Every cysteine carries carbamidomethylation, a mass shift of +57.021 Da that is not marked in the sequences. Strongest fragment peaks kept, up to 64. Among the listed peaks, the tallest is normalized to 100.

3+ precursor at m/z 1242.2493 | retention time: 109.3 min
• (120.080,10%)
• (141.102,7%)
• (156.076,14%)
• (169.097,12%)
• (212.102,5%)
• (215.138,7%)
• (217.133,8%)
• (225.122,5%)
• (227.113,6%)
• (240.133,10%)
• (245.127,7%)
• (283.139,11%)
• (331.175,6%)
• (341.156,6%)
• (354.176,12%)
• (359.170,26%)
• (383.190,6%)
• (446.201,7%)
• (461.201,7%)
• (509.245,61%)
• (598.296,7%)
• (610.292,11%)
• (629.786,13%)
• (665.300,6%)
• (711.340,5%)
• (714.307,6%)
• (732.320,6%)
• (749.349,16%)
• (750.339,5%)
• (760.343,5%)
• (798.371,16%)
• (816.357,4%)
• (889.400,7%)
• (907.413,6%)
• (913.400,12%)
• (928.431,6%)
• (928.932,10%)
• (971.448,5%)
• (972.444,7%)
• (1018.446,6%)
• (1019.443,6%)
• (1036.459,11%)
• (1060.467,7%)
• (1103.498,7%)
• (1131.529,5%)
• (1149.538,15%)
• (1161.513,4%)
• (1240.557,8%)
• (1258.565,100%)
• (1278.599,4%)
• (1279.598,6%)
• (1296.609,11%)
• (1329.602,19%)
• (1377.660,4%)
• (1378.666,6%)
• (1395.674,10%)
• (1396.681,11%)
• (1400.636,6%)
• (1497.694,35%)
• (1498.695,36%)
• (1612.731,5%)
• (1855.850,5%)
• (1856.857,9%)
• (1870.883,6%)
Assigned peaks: y1 = 156.08 | y2 = 227.11 | y3 = 341.16 | y5 = 509.25 | y6 = 610.29 | y7 = 711.34 | y8 = 798.37 | y9 = 913.40 | y10 = 1060.47 | y11 = 1161.51 | y12 = 1258.57 | y12 2+ = 629.79 | y13 = 1329.60 | y13 2+ = 665.30 | y14 = 1400.64 | y15 = 1497.69 | y15 2+ = 749.35 | y18 = 1855.85 | y18 2+ = 928.43 | b8 = 760.34 | b9 = 907.41 | b10 = 1036.46 | b11 = 1149.54 | b12 = 1296.61 | b13 = 1395.67 | y12-H2O = 1240.56 | b2-H2O = 225.12 | b4-H2O = 383.19 | b9-H2O = 889.40 | b10-H2O = 1018.45 | b11-H2O = 1131.53 | b12-H2O = 1278.60 | b13-H2O = 1377.66 | a2 = 215.14 | int(PA-CO) = 141.10 | int(PA) = 169.10 | int(NP) = 212.10 | int(PF-CO) = 217.13 | int(PAA) = 240.13 | int(PF) = 245.13 | int(NPA) = 283.14 | int(NPAA) = 354.18 | int(PFN) = 359.17 | int(NSPF) = 446.20 | int(PTFD) = 461.20 | int(PFNPAA) = 598.30 | immonium F = 120.08 | y18 2+ 13C = 928.93 | b10-H2O 13C = 1019.44 | b12-H2O 13C = 1279.60 | b13-H2O 13C = 1378.67 | b13 13C = 1396.68 | y15 13C = 1498.70 | y18 13C = 1856.86
Interpretation: EIGTSSGQFELFVTTANSPFNPAAPTFDSTTPANAH (0.99)
Theoretical neutral mass: 3723.7329 Da; Mass error: -1.8 ppm; Bonds covered: 21 of 35; Precursor neutral mass: 3723.726 Da

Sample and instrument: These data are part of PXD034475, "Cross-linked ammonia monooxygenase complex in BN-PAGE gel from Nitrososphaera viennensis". Biological source: Nitrososphaera viennensis EN76. Experimental condition: strain: EN76; material: membrane protein complex (ammonia monooxygenase band); treatment: DSSO cross-linking; medium: freshwater medium with ammonium chloride and pyruvate, continuous culture; extract: DDM membrane extract, BN-PAGE band 7. The digest was prepared with trypsin. The spectra come from Q Exactive HF, and fragmentation was by HCD.